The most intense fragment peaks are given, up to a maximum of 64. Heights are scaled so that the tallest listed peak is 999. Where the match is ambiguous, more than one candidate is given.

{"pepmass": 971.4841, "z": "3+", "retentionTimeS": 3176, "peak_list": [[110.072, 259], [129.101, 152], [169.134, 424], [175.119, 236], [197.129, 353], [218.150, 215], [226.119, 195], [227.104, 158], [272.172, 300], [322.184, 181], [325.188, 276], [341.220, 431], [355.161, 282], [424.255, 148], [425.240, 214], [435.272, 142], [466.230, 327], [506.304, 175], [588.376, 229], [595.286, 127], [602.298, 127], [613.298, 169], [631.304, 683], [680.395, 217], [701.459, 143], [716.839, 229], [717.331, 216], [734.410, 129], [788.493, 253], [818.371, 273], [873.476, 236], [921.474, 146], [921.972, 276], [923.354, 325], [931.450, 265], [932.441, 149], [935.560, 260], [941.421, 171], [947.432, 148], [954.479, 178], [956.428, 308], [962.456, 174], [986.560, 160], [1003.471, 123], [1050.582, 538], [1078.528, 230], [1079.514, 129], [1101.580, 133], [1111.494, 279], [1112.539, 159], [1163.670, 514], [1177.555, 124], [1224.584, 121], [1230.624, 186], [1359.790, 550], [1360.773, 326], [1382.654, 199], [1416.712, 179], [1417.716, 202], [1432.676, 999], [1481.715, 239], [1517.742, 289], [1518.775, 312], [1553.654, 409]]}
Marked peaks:
m/z 218.150: y2
m/z 588.376: y6
m/z 701.459: y7
m/z 788.493: y8
m/z 935.560: y9
m/z 1050.582: y10
m/z 1163.670: y11
m/z 1359.790: y13
m/z 680.395: y13(2+)
m/z 631.304: b6
m/z 1003.471: b10
m/z 1177.555: b12
m/z 1553.654: b16
m/z 129.101: y1-18
m/z 355.161: b3-17
m/z 613.298: b6-18
m/z 425.240: internal-DPVL
Proposed peptide: KQDSTAPSSTSSSSSDPVLDFSISLAVAK
Reliability: 90%
Not ruled out: -
Formula: C123H202N32O49; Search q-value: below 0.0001
Another precursor seems to contribute: AIHIALDC[Carbamidomethyl]C[Carbamidomethyl]GLTGVPEQFLTDTC[Carbamidomethyl]PPK [z=3] - y3 341.220, b4 435.272, y5 602.298, y7 818.371, y9 1078.528, b11 1224.584, b13 1382.654, y12 1432.676

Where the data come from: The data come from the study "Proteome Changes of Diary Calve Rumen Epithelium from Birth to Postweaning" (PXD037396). The origin of the sample is Bos taurus. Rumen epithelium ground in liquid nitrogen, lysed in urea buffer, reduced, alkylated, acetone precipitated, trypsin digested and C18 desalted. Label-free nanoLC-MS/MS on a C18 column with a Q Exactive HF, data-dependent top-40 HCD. Recorded for this sample: strain: Holstein; material: rumen epithelium. Proteolytic enzyme: trypsin. Instrument: Q Exactive HF, HCD.